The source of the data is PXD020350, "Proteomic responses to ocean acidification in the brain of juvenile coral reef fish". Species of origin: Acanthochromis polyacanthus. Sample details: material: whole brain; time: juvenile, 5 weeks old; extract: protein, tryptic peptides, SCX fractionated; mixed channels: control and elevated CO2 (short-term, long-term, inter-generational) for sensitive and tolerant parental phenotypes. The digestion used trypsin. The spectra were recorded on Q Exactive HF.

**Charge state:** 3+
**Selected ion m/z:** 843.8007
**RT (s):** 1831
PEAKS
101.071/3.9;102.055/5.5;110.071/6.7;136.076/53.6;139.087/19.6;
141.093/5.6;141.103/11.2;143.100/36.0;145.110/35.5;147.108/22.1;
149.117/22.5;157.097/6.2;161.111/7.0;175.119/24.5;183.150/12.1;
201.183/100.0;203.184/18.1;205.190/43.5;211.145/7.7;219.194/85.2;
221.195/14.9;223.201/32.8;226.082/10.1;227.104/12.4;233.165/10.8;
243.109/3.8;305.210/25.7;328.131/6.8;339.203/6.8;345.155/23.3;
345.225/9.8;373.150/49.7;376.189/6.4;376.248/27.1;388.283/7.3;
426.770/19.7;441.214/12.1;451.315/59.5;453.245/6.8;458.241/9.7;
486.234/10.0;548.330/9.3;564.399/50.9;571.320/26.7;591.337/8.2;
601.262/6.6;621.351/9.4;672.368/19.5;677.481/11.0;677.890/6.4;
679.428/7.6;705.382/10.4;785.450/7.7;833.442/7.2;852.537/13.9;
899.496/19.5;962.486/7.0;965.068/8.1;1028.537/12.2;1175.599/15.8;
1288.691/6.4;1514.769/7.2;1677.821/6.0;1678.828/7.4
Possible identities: {"(+304.21)-K(+304.21)DYPELFENLTPEAVR": "near certain"}
Molecular formula: C101[13C]14H181N27[15N]2O34
Calculated monoisotopic mass: 2528.3736 Da
Precursor error: +2.6 ppm
Share of listed intensity explained: 25%
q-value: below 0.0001
Stretches of unproven order: K1-D2, P4-E5, P12-E13, A14-V15
Peak annotations:
mz,ion
102.055,immonium E
136.076,immonium Y
175.119,y(1)
305.210,intact tag
345.225,y(3)
426.770,b(2) 2+
571.320,y(5)
621.351,b(5) 2+
672.368,y(6)
677.890,b(6) 2+
785.450,y(7)
852.537,b(2)
899.496,y(8)
1028.537,y(9)
1175.599,y(10)
1288.691,y(11)
1514.769,y(13)
1677.821,y(14)
1678.828,y(14) iso1